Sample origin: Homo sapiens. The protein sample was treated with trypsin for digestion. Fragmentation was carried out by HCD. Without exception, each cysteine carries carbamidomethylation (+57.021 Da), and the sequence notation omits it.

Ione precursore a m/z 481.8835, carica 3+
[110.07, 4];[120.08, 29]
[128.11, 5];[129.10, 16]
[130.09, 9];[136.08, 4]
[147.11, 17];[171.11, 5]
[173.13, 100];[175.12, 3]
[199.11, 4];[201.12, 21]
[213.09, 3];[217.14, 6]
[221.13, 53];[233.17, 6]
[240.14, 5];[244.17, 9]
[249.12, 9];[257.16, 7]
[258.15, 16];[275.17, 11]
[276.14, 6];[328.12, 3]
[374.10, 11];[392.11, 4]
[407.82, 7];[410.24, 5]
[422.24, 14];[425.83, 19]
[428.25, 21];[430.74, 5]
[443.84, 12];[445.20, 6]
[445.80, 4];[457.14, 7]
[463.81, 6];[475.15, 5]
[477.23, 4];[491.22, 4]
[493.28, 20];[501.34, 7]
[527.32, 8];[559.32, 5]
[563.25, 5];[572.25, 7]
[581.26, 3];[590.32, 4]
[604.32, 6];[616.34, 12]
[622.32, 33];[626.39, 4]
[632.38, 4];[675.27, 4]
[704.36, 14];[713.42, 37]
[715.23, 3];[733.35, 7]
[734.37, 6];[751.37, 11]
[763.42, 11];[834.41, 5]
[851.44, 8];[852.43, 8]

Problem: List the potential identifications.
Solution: SIEDM[+15.9949]TEEAFQK
Conf.: high, 99%

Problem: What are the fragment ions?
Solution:
147.11  y1
275.17  y2
422.24  y3
493.28  y4
622.32  y5
751.37  y6
201.12  b2
445.20  b4
129.10  y1-H2O
130.09  y1-NH3
257.16  y2-H2O
258.15  y2-NH3
604.32  y5-H2O
491.22  y8-H2O(2+)
675.27  b6-H2O
173.13  a2
276.14  int(FQ)
374.10  int(EDM[+15.9949]-H2O)
392.11  int(EDM[+15.9949])
120.08  imm(F)